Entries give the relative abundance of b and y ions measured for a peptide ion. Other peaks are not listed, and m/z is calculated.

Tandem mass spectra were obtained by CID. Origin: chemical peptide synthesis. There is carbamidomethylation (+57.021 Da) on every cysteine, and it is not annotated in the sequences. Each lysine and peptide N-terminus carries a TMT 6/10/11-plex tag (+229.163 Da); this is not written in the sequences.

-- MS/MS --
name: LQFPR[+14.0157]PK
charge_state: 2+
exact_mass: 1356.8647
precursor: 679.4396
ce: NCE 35
[343.2543, 4700] = b1
[370.7527, 600] = y4++
[376.2757, 1000] = y1
[443.2790, 1899] = b5++
[444.2869, 1000] = y5++
[471.3128, 7798] = b2
[473.3285, 6001] = y2
[491.8054, 400] = b6++
[508.3161, 1000] = y6++
[618.3813, 7300] = b3
[643.4453, 10000] = y3
[715.4340, 700] = b4
[740.4980, 6899] = y4
[885.5508, 2300] = b5
[887.5665, 5601] = y5
[982.6036, 500] = b6
[1015.6250, 7598] = y6

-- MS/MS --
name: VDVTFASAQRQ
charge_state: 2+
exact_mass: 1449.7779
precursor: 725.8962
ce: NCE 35
[303.1775, 200] = y2
[329.2386, 1899] = b1
[330.6748, 200] = y6++
[431.2361, 400] = y3
[444.2656, 10000] = b2
[502.2732, 600] = y4
[543.3340, 2000] = b3
[589.3052, 1200] = y5
[644.3817, 2700] = b4
[652.8616, 9502] = b10++
[660.3423, 1500] = y6
[791.4501, 2300] = b5
[807.4108, 2000] = y7
[862.4872, 3301] = b6
[908.4584, 3899] = y8
[949.5192, 1700] = b7
[1007.5269, 8999] = y9
[1020.5563, 1100] = b8
[1122.5538, 4299] = y10
[1148.6149, 1300] = b9

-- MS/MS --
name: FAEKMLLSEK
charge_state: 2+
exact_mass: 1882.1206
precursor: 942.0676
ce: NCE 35
[376.2757, 10000] = y1
[377.2386, 3701] = b1
[448.2757, 1801] = b2
[475.2831, 400] = y6++
[505.3183, 2600] = y2
[533.3120, 1100] = b5++
[577.3184, 2900] = b3
[589.8540, 800] = b6++
[592.3503, 7700] = y3
[646.3961, 1600] = b7++
[653.9120, 6299] = y7++
[689.9120, 900] = b8++
[705.4344, 4800] = y4
[718.4333, 1400] = y8++
[753.9519, 8198] = y9++
[818.5185, 4700] = y5
[934.5762, 1000] = b4
[949.5590, 2600] = y6
[1065.6167, 4800] = b5
[1178.7008, 7002] = b6
[1291.7848, 7300] = b7
[1306.8169, 2800] = y7
[1378.8169, 1600] = b8
[1435.8595, 1300] = y8
[1506.8966, 2400] = y9
[1507.8595, 5000] = b9

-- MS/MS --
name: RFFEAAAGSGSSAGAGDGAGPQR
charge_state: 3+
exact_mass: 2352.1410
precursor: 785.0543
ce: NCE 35
[400.2303, 308] = y3
[405.2290, 154] = b4++
[440.7476, 154] = b5++
[457.2518, 461] = y4
[476.2661, 461] = b6++
[511.7847, 461] = b7++
[528.2889, 308] = y5
[540.2954, 461] = b8++
[565.7629, 154] = y13++
[583.8114, 461] = b9++
[585.3104, 2307] = y6
[594.2736, 154] = y14++
[612.3221, 461] = b10++
[655.8382, 1230] = b11++
[666.3004, 154] = y16++
[680.4081, 154] = b3
[699.3542, 1077] = b12++
[700.3373, 769] = y7
[701.8189, 461] = y17++
[734.8727, 1384] = b13++
[737.3375, 1077] = y18++
[757.3588, 3230] = y8
[763.3835, 10000] = b14++
[772.8560, 1538] = y19++
[798.9020, 461] = b15++
[809.4507, 308] = b4
[827.4128, 308] = b16++
[828.3959, 769] = y9
[880.4879, 308] = b5
[884.9262, 1538] = b17++
[885.4173, 3384] = y10
[913.4370, 461] = b18++
[948.9555, 615] = b19++
[951.5250, 461] = b6
[956.4544, 615] = y11
[977.4662, 461] = b20++
[1022.5621, 154] = b7
[1025.9927, 154] = b21++
[1043.4865, 461] = y12
[1090.0220, 308] = b22++
[1130.5184, 308] = y13
[1166.6156, 154] = b9
[1187.5399, 308] = y14
[1331.5935, 154] = y16

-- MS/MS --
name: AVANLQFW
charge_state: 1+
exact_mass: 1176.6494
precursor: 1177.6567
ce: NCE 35
[400.2757, 1100] = b2
[471.3128, 1200] = b3
[585.3558, 3401] = b4
[698.4398, 3899] = b5
[826.4984, 9399] = b6
[877.4567, 100] = y7
[973.5668, 10000] = b7

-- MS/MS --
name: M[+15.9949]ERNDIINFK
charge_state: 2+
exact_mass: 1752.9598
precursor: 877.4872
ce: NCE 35
[376.2757, 4167] = y1
[377.2056, 1042] = b1
[489.7947, 208] = y6++
[506.2482, 625] = b2
[523.3442, 3020] = y2
[559.2973, 521] = b7++
[616.3188, 2500] = b8++
[624.8668, 4895] = y8++
[637.3871, 3958] = y3
[662.3493, 1562] = b3
[689.8530, 1562] = b9++
[750.4711, 2396] = y4
[776.3922, 729] = b4
[891.4192, 10000] = b5
[978.5822, 1459] = y6
[1004.5032, 1146] = b6
[1092.6251, 2291] = y7
[1117.5873, 1666] = b7
[1231.6302, 1666] = b8
[1248.7262, 1875] = y8
[1377.7688, 938] = y9
[1378.6986, 3230] = b9

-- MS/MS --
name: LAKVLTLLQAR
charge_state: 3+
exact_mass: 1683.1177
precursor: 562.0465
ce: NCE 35
[175.1190, 900] = y1
[246.1561, 200] = y2
[343.2543, 1500] = b1
[374.2146, 400] = y3
[386.2783, 4700] = b3++
[414.2914, 1000] = b2
[435.8125, 4099] = b4++
[487.2987, 1000] = y4
[492.3545, 6201] = b5++
[542.8784, 4800] = b6++
[599.4204, 10000] = b7++
[600.3828, 2100] = y5
[635.9241, 1899] = y9++
[655.9624, 7100] = b8++
[671.4426, 3799] = y10++
[701.4304, 3401] = y6
[719.9917, 6299] = b9++
[755.5103, 3501] = b10++
[771.5493, 200] = b3
[814.5145, 2500] = y7
[870.6177, 100] = b4
[913.5829, 1300] = y8
[983.7018, 100] = b5
[1310.9176, 100] = b8